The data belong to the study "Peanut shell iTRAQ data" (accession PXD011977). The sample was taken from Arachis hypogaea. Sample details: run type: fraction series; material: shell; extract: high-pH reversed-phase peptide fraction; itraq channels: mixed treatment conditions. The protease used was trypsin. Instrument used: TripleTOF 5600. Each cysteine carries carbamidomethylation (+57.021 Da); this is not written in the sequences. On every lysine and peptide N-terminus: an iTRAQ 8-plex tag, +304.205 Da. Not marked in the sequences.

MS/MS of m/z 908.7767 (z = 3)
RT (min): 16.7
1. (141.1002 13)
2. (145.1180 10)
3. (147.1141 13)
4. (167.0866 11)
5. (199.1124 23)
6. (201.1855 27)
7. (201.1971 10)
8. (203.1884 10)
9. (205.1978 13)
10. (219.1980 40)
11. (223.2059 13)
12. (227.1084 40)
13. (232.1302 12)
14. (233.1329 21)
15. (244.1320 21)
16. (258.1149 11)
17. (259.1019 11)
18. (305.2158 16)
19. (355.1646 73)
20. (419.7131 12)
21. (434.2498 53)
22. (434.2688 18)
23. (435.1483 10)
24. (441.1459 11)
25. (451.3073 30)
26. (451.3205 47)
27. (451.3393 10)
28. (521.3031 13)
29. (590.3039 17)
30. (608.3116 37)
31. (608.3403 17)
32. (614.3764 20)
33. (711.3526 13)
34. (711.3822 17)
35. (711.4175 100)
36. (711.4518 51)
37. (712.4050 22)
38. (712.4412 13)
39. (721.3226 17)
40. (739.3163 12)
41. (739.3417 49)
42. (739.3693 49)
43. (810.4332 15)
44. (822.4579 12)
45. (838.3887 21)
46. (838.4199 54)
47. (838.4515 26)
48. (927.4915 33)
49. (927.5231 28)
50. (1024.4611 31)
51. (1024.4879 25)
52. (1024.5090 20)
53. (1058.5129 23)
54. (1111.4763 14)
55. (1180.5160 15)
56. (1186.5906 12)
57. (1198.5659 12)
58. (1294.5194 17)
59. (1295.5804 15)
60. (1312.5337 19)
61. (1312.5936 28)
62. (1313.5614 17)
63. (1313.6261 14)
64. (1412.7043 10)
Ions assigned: y1+ +K at 451.32, y2+ +Y at 614.38, y5+ +SEP at 927.52, y7+ +QM at 1186.59, y9+ +PE at 1412.70, b1+ +E at 434.25, b3+ +SS at 608.31, b4+ +M at 739.37, b5+ +V at 838.42, b7+ +AD at 1024.49, b9+ +SS at 1198.57, b10+ +N at 1312.59, y4-H2O+ at 822.46, b3-H2O+ at 590.30, b10-NH3+ at 1295.58, a5+ at 810.43
Best match: ESSMVADSSNPEQMSEPYK (confidence 0.99)
Calculated monoisotopic mass: 2723.2880 Da | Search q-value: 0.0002 | Source protein: Lon protease homolog, mitochondrial (Ahy_B09g096340, A0A444XK44) | Position in protein: 715-733 | Protein's organism: Arachis hypogaea | Measured neutral mass: 2723.308 Da